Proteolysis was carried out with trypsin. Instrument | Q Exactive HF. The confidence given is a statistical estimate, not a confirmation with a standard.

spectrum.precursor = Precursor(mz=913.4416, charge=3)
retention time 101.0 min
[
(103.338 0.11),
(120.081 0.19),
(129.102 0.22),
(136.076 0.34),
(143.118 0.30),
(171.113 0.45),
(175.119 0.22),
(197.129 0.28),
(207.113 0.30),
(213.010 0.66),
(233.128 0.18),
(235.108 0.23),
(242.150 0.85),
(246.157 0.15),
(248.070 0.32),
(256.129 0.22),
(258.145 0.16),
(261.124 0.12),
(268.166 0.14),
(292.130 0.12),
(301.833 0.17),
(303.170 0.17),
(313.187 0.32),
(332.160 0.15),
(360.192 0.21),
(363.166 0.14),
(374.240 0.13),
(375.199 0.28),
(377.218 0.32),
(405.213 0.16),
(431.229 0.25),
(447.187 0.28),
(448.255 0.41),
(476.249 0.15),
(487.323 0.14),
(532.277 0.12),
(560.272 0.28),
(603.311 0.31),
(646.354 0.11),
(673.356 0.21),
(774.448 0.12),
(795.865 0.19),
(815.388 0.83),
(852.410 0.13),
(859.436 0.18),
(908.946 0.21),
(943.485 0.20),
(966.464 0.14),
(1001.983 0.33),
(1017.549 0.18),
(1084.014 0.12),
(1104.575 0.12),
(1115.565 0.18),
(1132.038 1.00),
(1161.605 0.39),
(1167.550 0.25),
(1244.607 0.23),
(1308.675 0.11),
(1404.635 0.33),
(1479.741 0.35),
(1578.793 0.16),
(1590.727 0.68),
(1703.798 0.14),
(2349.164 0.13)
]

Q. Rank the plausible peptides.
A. GLAYAPYADLIWC[Carbamidomethyl]ETAKPDLDEAR [confident, 99%]

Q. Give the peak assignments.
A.
* 136.076 = Y immonium
* 143.118 = a2
* 171.113 = b2
* 175.119 = y1
* 207.113 = internal-AY-CO
* 233.128 = internal-PY-CO
* 235.108 = internal-AY
* 242.150 = b3
* 246.157 = y2
* 261.124 = internal-PY
* 332.160 = internal-YAP
* 375.199 = y3
* 377.218 = a4
* 405.213 = b4
* 447.187 = internal-PYAD
* 448.255 = a5
* 476.249 = b5
* 560.272 = internal-PYADL
* 603.311 = y5
* 673.356 = internal-PYADLI
* 795.865 = y13++
* 815.388 = y7
* 852.410 = y14++
* 908.946 = y15++
* 943.485 = y8
* 966.464 = y16++
* 1001.983 = y17++
* 1115.565 = y10
* 1132.038 = y19++
* 1167.550 = y20++
* 1244.607 = y11
* 1404.635 = y12
* 1590.727 = y13
* 1703.798 = y14

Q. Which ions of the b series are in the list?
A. b2, b3, b4 and b5.